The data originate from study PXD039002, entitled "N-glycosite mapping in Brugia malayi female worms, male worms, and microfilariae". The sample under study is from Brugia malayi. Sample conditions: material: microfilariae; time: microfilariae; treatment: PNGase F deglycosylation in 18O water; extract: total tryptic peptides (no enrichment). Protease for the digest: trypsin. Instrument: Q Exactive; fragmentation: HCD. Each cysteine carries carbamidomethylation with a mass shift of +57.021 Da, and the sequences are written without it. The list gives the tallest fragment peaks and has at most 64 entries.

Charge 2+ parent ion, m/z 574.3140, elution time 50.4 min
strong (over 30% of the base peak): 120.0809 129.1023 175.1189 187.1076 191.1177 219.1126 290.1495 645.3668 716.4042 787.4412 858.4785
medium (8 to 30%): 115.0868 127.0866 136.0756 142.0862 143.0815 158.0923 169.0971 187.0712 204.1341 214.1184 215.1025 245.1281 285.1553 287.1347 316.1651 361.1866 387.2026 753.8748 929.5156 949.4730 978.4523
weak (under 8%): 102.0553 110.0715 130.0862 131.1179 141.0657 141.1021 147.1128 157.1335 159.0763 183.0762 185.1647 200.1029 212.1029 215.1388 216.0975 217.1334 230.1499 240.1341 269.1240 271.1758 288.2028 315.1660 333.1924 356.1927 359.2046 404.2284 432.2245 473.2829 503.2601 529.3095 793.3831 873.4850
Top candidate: AFAAAAATNALR
Certainty: 99%
Other candidates: none found
PTMs: none
Theoretical neutral mass: 1146.6146 Da
Share of listed intensity explained: 64%
Observed mass: 1146.613 Da
Assignments: 175.1189: y1, 288.2028: y2, 473.2829: y4, 645.3668: y6, 716.4042: y7, 787.4412: y8, 858.4785: y9, 929.5156: y10, 219.1126: b2, 290.1495: b3, 361.1866: b4, 432.2245: b5, 503.2601: b6, 158.0923: y1-NH3, 271.1758: y2-NH3, 191.1177: a2, 333.1924: a4, 404.2284: a5, 115.0868: int AA-CO, 143.0815: int AA, 214.1184: int AAA, 216.0975: int TN, 269.1240: int ATN-H2O, 285.1553: int AAAA, 287.1347: int ATN, 315.1660: int AAAT, 120.0809: immonium F